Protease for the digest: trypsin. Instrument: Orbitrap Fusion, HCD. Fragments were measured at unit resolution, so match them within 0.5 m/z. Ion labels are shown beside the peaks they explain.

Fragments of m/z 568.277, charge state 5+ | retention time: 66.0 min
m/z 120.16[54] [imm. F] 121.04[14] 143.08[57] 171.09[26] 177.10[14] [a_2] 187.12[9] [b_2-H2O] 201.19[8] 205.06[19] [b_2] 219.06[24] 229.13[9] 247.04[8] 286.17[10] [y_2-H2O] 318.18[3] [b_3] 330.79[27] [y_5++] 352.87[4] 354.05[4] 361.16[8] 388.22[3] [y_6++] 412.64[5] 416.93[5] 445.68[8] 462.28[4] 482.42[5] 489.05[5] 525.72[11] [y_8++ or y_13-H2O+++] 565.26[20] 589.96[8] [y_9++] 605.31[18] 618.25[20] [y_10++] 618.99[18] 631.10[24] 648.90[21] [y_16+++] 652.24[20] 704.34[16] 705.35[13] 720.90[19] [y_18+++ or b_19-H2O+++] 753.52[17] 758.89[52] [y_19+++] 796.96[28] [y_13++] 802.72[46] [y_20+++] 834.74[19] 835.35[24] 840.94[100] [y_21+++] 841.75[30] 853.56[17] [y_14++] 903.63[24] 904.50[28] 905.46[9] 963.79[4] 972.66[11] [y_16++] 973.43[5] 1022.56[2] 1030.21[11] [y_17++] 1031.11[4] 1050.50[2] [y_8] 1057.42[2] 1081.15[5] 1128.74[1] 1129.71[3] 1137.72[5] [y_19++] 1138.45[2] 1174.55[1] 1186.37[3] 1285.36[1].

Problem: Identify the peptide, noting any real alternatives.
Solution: FGIDMNTDHTLEEVGKQFDVTRER
Certainty: 99%

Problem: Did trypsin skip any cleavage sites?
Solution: The number of missed sites is 2: after K16 and R22.

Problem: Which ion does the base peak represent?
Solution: Peak at m/z 840.94, assigned y_21+++: the last 21 residues (DMNTDHTLEEVGKQFDVTRER), charge 3+.